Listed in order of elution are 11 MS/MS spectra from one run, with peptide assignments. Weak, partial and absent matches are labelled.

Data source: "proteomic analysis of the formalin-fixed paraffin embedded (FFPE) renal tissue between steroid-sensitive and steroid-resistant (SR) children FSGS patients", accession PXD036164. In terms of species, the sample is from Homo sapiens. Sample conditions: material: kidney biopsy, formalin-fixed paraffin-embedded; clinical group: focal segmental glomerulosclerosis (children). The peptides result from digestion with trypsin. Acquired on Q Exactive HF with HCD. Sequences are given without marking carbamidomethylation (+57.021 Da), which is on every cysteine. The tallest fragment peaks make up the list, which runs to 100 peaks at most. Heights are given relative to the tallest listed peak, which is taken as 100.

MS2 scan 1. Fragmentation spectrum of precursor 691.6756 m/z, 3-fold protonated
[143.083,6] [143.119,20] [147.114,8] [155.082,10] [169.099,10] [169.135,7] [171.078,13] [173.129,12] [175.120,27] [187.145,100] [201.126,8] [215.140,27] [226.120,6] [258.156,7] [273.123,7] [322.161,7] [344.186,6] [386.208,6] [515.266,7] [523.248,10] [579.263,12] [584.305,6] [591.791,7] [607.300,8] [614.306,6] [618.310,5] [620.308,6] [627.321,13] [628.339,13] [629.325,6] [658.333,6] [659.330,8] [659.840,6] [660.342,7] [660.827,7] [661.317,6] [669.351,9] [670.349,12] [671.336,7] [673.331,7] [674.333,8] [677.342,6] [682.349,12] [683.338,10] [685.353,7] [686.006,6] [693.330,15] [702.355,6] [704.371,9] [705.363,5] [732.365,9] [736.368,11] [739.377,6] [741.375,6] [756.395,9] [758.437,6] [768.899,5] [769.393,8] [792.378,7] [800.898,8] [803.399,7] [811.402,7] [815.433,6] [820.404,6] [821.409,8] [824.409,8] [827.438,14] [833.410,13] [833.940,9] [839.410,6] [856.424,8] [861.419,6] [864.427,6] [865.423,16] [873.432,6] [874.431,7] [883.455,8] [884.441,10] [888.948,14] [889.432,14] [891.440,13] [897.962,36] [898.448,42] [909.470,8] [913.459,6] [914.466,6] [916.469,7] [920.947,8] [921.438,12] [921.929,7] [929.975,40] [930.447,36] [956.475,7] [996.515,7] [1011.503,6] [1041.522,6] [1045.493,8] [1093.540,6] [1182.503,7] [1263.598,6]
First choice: TLEEEAK[+14.0157]THEAQIQEM[+15.9949]R, probability 65%; else TLEEEAKTHE[+14.0157]AQIQEM[+15.9949]R, probability 10%; else TLEEE[+14.0157]AKTHEAQIQEM[+15.9949]R, probability 5%
Annotation for the first candidate: {"187.145": "a2+", "898.448": "b8-H2O+", "215.140": "b2+", "175.120": "y1+", "865.423": "y14++", "827.438": "y7-CH4SO+", "891.440": "y7+", "627.321": "b11++", "579.263": "y4+", "921.438": "y15-NH3++", "736.368": "y12++", "704.371": "y12-CH4SO++", "674.333": "y5-H2O+", "856.424": "y14-H2O++", "920.947": "y15-H2O++", "800.898": "y13++", "792.378": "y13-NH3++", "591.791": "b10++", "803.399": "b14-NH3++", "322.161": "y2+", "258.156": "y2-CH4SO+", "874.431": "y7-NH3+", "916.469": "b8+", "344.186": "b3+", "815.433": "b7+", "820.404": "y6+", "686.006": "parent-NH3+++", "1093.540": "y9-CH4SO+", "739.377": "b13-NH3++", "873.432": "y7-H2O+", "618.310": "b11-H2O++", "768.899": "y13-CH4SO++"}

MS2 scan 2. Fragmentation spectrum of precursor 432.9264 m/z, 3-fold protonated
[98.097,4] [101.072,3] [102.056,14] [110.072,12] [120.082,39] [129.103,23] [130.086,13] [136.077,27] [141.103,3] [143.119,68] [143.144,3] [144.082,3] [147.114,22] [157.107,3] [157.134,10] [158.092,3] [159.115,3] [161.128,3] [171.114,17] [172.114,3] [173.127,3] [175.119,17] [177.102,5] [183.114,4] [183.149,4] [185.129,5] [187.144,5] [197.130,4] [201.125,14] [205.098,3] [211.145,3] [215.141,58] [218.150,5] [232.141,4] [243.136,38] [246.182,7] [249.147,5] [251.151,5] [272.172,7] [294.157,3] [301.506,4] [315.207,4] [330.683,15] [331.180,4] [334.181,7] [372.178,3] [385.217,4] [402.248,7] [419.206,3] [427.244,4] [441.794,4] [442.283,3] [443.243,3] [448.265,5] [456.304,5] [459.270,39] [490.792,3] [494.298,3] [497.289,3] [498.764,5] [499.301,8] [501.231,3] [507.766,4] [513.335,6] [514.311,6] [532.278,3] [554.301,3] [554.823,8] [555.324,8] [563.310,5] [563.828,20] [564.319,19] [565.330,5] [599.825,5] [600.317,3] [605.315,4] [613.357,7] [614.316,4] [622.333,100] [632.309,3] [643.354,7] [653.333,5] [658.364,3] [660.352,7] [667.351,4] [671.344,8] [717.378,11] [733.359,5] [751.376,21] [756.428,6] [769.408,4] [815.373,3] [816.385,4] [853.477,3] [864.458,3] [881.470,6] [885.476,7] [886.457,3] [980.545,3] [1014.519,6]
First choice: AVEDK[+14.0157]NIGPLVK, probability 85%
Error: +9.6 ppm
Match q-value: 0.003
Stretches of unproven order: K5-N6, G8-L10
Annotation: {"143.119": "a2+", "129.103": "y1-H2O+", "147.114": "y1+", "563.828": "y10++", "171.114": "b2+", "102.056": "imm E", "130.086": "y1-NH3+", "555.324": "y10-NH3++", "671.344": "b6+", "499.301": "y9++", "554.823": "y10-H2O++", "246.182": "y2+", "613.357": "y11++", "513.335": "y5+", "653.333": "b6-H2O+", "441.794": "y8++", "427.244": "parent-NH3+++", "501.231": "internal EDK[+14.0157]N", "490.792": "y9-NH3++"}

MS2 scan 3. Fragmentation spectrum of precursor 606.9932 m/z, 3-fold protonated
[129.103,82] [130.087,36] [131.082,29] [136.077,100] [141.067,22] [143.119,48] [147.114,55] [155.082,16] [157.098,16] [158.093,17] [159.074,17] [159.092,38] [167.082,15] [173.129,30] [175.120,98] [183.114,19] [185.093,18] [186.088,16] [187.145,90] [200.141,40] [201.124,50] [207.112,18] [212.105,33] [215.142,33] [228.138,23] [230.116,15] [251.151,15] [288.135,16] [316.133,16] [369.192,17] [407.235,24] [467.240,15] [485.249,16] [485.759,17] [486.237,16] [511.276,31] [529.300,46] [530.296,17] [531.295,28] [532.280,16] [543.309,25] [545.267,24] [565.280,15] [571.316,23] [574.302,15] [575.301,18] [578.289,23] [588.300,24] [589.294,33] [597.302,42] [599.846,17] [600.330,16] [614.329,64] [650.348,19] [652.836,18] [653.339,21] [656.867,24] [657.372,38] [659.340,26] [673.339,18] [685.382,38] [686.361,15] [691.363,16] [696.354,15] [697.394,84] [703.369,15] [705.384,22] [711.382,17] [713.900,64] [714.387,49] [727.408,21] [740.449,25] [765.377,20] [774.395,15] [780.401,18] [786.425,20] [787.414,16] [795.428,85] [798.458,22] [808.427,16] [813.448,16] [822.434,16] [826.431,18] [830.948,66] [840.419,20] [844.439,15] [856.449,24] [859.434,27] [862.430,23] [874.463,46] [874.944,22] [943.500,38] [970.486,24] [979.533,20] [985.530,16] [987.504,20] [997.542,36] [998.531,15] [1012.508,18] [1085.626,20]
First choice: ASAYNNLK[+14.0157]GNLQNLER, probability 90%
Error: +10.6 ppm
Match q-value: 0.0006
Stretches of unproven order: N10-L11, N13-E15
Annotation: {"136.077": "imm Y", "175.120": "y1+", "795.428": "y13++", "830.948": "y14++", "713.900": "y12++", "874.463": "y15++", "657.372": "y11++ isotope", "943.500": "y8+", "212.105": "b3-H2O+", "131.082": "a2+", "531.295": "y4+", "859.434": "b8-NH3+", "659.340": "y5+", "543.309": "y9++", "656.867": "y11++", "705.384": "y12-NH3++", "141.067": "b2-H2O+", "786.425": "y13-H2O++", "1085.626": "y9+", "159.074": "b2+", "599.846": "y10++", "158.093": "y1-NH3+", "822.434": "y14-NH3++", "467.240": "b9++", "230.116": "b3+"}

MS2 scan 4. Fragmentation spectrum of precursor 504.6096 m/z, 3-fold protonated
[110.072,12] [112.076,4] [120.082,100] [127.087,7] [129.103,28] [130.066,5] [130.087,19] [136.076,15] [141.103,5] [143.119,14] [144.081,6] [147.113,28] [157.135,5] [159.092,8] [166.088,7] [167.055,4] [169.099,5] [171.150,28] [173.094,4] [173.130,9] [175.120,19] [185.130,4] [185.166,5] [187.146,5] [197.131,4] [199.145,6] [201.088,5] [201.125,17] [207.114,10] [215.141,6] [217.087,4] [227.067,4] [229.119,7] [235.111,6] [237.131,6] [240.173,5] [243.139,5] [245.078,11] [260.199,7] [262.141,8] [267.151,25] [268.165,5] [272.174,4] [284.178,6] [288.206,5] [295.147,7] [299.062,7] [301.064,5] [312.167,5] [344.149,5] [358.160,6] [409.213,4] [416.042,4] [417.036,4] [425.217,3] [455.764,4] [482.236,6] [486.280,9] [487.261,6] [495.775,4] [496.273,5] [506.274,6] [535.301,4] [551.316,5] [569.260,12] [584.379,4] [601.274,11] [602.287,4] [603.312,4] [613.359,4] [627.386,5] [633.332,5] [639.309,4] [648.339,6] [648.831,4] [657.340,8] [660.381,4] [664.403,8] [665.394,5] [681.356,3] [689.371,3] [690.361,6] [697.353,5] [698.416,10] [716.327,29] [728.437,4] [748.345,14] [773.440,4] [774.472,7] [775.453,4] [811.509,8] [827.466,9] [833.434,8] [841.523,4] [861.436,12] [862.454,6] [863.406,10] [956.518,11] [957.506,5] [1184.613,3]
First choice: VVEDIEYLK[+14.0157]FDK, probability 90%
Error: +9.9 ppm
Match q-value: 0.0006
Stretches of unproven order: none
Annotation: {"120.082": "imm F", "147.113": "y1+", "129.103": "y1-H2O+", "171.150": "a2+", "130.087": "y1-NH3+", "136.076": "imm Y", "956.518": "y7+", "827.466": "y6+", "657.340": "y10++", "262.141": "y2+", "664.403": "y5+", "648.339": "y10-H2O++", "199.145": "b2+", "358.160": "internal EDI", "551.316": "y4+", "344.149": "internal VED", "535.301": "y8++", "409.213": "y3+", "648.831": "y10-NH3++", "1184.613": "y9+"}

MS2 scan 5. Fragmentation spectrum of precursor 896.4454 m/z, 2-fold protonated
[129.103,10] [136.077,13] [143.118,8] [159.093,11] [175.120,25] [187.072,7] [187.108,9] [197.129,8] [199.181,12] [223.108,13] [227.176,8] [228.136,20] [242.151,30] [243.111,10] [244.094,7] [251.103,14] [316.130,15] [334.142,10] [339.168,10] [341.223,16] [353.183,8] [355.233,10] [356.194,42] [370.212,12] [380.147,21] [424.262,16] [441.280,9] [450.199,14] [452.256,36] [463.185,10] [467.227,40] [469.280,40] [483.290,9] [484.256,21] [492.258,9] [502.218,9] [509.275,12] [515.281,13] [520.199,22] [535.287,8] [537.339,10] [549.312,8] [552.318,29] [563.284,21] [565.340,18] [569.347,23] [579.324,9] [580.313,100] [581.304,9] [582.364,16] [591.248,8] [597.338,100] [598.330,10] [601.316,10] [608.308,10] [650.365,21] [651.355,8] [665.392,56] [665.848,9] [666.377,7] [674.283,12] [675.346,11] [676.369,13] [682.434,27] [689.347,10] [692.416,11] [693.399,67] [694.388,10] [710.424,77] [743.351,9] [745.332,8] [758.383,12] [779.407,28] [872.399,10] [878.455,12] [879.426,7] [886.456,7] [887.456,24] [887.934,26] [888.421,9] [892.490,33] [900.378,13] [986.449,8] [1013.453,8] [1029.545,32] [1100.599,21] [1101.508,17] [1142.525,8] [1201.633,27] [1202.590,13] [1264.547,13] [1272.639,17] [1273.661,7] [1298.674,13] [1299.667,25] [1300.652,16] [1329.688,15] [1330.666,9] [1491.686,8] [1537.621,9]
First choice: [+27.9949]-FTGEGATAHLETGGFIR, probability 80%
Annotation: {"892.490": "y8+", "1029.545": "y9+", "779.407": "y7+", "1201.633": "y11+", "887.934": "parent-NH3++", "175.120": "y1+", "520.199": "b5+", "650.365": "y6+", "1100.599": "y10+", "316.130": "b3-H2O+", "1329.688": "y13+", "515.281": "y9++", "900.378": "b9+", "674.283": "b7-H2O+", "758.383": "y15++", "334.142": "b3+", "463.185": "b4+", "601.316": "y11++", "1013.453": "b10+", "591.248": "b6+", "549.312": "y5+", "1142.525": "b11+", "244.094": "internal GEG"}

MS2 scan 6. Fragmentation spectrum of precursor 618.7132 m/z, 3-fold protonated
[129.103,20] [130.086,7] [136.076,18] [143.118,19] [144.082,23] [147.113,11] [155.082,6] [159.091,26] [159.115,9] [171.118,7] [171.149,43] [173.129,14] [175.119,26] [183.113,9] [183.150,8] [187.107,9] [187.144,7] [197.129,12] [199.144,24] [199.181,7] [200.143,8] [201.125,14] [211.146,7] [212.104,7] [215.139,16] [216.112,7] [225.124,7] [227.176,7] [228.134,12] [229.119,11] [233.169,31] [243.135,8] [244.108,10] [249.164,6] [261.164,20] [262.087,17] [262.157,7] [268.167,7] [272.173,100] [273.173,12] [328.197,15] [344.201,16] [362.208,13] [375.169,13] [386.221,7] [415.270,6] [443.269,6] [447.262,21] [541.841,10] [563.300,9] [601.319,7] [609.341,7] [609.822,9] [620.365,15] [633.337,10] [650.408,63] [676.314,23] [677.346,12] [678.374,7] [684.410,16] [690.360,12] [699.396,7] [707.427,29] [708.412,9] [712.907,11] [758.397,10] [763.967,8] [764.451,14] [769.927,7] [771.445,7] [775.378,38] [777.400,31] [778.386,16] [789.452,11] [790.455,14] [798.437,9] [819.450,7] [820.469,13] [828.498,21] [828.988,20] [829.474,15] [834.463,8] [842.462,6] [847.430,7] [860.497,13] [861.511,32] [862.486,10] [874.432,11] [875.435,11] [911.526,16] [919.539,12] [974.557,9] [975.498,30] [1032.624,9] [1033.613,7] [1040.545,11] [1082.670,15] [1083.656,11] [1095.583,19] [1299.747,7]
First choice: VVEINPGLLVTVK[+28.0313]TTSR, probability 35%
Annotation: {"650.408": "y12++", "171.149": "a2+", "707.427": "y13++", "175.119": "y1+", "199.144": "b2+", "828.498": "y15++", "620.365": "y5+", "1032.624": "y9+", "763.967": "y14++"}

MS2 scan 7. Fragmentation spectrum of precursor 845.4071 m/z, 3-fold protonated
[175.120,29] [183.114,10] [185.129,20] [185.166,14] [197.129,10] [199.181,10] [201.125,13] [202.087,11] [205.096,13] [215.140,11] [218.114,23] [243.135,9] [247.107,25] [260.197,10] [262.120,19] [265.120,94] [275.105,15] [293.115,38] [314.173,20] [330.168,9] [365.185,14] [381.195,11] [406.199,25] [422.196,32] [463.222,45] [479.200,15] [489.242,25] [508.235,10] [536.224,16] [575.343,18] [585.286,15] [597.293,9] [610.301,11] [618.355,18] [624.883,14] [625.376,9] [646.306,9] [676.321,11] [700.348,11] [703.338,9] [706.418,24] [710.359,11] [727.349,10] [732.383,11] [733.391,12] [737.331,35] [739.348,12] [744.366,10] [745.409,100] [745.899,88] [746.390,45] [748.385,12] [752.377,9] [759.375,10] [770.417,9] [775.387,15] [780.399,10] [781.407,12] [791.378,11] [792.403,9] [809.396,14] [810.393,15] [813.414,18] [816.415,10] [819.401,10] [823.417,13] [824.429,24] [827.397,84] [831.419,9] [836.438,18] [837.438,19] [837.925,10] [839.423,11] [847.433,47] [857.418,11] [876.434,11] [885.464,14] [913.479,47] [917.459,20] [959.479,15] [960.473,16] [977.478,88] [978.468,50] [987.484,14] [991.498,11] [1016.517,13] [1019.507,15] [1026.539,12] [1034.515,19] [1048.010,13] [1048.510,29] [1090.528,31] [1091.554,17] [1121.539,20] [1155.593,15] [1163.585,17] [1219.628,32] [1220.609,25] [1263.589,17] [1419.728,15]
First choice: EYFGGFGEVESIELPM[+15.9949]DNK[+14.0157]TNK, probability 25%; else EYFGGFGEVESIELP[+15.9949]MDNK[+14.0157]TNK, probability 5%
Annotation for the first candidate: {"265.120": "a2+", "977.478": "y8+", "913.479": "y8-CH4SO+", "293.115": "b2+", "1219.628": "y10+", "1048.510": "y19++ isotope", "489.242": "y8++", "824.429": "y14++", "1121.539": "y20++", "917.459": "y16++", "262.120": "internal FGG", "618.355": "y5+", "536.224": "b5-H2O+", "479.200": "b4-H2O+", "275.105": "b2-H2O+", "1019.507": "y18++", "959.479": "y8-H2O+", "1419.728": "y12+", "1048.010": "y19++", "733.391": "y6+", "710.359": "y12++", "610.301": "y10++", "330.168": "internal ESI"}

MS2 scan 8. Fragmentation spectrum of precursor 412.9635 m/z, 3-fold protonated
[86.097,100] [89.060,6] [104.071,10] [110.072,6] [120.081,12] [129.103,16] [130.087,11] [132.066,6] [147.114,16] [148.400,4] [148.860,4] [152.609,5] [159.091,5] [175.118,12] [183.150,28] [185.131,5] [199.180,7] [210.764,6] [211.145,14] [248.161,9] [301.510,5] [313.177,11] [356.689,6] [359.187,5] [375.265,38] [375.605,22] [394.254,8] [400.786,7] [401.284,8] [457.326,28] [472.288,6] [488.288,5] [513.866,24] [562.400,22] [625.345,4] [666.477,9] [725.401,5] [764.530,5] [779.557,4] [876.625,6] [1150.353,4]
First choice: LPIILK[+28.0313]GILTK, probability 85%
Error: +8.5 ppm
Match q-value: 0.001
Stretches of unproven order: L5-I8
Annotation: {"86.097": "imm L/I", "375.265": "y10+++", "183.150": "a2+", "457.326": "y8++", "513.866": "y9++", "562.400": "y10++", "129.103": "y1-H2O+", "147.114": "y1+", "211.145": "b2+", "130.087": "y1-NH3+", "248.161": "y2+", "400.786": "y7++", "876.625": "b8+"}

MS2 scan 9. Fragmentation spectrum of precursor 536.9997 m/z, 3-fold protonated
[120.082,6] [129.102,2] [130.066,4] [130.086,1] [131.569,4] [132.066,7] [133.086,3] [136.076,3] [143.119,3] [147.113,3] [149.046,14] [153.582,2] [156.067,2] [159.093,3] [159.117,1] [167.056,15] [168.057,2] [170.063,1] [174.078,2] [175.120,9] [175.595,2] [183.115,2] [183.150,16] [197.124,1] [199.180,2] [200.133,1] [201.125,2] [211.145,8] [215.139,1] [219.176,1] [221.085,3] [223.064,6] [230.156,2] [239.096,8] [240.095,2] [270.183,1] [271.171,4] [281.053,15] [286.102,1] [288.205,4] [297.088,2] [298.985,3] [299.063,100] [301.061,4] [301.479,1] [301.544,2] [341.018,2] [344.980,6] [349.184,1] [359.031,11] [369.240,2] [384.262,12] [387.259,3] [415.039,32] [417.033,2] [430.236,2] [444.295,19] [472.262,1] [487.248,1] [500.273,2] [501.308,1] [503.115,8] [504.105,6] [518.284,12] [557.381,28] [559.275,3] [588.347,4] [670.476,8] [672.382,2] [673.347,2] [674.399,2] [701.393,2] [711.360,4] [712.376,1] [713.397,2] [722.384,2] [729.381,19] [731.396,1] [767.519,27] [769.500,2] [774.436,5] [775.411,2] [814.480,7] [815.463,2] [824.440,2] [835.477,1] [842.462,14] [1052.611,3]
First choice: SK[+14.0157]AEELGLPILGVLR, probability 75%; else SKAE[+14.0157]ELGLPILGVLR, probability 10%
Annotation for the first candidate: {"557.381": "y5+", "767.519": "y7+", "444.295": "y4+", "729.381": "b7+", "842.462": "b8+", "384.262": "y7++", "175.120": "y1+", "288.205": "y2+", "559.275": "b5+", "1052.611": "b10+", "430.236": "b4+", "230.156": "b2+", "701.393": "a7+", "270.183": "internal LGV"}

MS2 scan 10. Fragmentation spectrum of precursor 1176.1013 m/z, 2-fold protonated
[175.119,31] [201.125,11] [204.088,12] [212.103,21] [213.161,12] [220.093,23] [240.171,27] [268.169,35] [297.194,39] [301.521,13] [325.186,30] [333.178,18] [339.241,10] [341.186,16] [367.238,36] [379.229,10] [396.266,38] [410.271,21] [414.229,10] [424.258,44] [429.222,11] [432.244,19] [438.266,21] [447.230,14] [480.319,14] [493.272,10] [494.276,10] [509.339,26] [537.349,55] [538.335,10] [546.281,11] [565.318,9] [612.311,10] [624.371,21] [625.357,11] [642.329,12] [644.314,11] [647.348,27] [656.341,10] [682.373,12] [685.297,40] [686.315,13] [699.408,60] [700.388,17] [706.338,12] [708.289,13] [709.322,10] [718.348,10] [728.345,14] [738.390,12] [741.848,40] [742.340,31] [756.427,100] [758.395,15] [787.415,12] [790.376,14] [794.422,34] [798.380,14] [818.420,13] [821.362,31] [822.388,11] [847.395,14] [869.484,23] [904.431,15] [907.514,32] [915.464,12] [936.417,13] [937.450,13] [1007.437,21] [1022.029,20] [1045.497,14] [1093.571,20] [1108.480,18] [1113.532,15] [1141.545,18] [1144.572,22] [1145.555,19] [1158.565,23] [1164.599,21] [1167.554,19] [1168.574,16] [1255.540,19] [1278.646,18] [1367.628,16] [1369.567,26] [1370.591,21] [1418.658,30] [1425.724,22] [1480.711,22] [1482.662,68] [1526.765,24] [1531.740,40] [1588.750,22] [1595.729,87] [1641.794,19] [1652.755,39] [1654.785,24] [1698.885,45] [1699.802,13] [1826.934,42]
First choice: DPNPM[+15.9949]HIDATFNIIGPGIVLSN, probability 75%; else DP[+15.9949]NPMHIDATFNIIGPGIVLSN, probability 10%; else DPNP[+15.9949]MHIDATFNIIGPGIVLSN, probability 10%
Annotation for the first candidate: {"756.427": "y8+", "1595.729": "b14+", "1482.662": "b13+", "699.408": "y7+", "685.297": "b12++", "741.848": "b13++", "1652.755": "b15+", "821.362": "b7+", "325.186": "internal IGPG", "1369.567": "b12+", "220.093": "y2+", "1007.437": "b9+", "212.103": "internal GPG", "1255.540": "b11+", "1167.554": "parent-NH3++", "432.244": "y4+", "1108.480": "b10+", "333.178": "y3+", "480.319": "internal PGIVL", "798.380": "b14++", "708.289": "b6+", "706.338": "internal PNPM[+15.9949]HI", "682.373": "y7-NH3+", "414.229": "y4-H2O+"}

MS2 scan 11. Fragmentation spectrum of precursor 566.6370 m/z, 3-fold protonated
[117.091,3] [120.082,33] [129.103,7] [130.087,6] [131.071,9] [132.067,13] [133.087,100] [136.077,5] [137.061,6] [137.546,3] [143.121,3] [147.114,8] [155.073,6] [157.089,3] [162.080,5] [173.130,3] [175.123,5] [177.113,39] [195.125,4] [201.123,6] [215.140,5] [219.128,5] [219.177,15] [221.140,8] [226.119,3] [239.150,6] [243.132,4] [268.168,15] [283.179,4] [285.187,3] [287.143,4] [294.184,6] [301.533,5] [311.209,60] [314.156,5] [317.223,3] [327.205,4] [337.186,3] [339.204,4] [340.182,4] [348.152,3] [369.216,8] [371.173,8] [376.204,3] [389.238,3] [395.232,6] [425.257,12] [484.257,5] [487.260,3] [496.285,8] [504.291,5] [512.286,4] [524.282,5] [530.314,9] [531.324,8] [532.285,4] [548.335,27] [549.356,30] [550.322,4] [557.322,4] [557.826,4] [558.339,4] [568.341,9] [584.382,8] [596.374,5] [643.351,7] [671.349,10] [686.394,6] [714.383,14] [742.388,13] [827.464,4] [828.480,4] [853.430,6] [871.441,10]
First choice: FPLEK[+27.9949]ALEAFETFK, probability 60%; else [+27.9949]-FPLEKALEAFETFK, probability 15%
Annotation for the first candidate: {"120.082": "imm F", "714.383": "b6+", "742.388": "y6+", "671.349": "y5+", "147.114": "y1+", "643.351": "b5+", "129.103": "y1-H2O+", "294.184": "y2+", "686.394": "a6+", "395.232": "y3+", "130.087": "y1-NH3+", "487.260": "b4+"}